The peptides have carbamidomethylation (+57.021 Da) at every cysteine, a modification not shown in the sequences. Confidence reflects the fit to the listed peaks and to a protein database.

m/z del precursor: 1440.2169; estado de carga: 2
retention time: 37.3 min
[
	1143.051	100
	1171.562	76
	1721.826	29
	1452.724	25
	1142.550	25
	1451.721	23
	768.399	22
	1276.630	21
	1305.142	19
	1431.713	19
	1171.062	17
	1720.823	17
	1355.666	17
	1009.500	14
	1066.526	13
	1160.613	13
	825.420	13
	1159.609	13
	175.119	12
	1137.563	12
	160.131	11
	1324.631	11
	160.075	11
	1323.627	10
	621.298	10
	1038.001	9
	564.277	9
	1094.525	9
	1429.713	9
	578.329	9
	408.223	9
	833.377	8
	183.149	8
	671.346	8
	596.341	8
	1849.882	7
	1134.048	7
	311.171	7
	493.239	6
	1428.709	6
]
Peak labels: 175.119 -> y1 +R, 671.346 -> y7, 768.399 -> y8 +P, 825.420 -> y9 +G, 1009.500 -> y11 +PS, 1066.526 -> y12 +G, 1137.563 -> y13 +A, 1323.627 -> y15 +GE, 1451.721 -> y16 +K, 1720.823 -> y19 +PGD, 1142.550 -> y26^2+, 1171.062 -> y27^2+ +G, 596.341 -> b7, 1159.609 -> b14, 1428.709 -> b17 +PGD, 311.171 -> b4-18, 408.223 -> b5-18, 578.329 -> b7-18, 1431.713 -> precursor-17^2+, 493.239 -> internal-PP[Oxidation]GPAG, 1160.613 -> b14 M+1, 1324.631 -> y15 M+1, 1429.713 -> b17 M+1, 1452.724 -> y16 M+1, 1721.826 -> y19 M+1
Proposed sequence: GLTGPIGPP[Oxidation]GPAGAPGDKGEAGPSGPP[Oxidation]GPTGAR
Chance of being right: 30%

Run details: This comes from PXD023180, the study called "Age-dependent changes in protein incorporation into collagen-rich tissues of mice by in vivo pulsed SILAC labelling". organism=Mus musculus. Protease used: trypsin. Peptide fragmentation: HCD.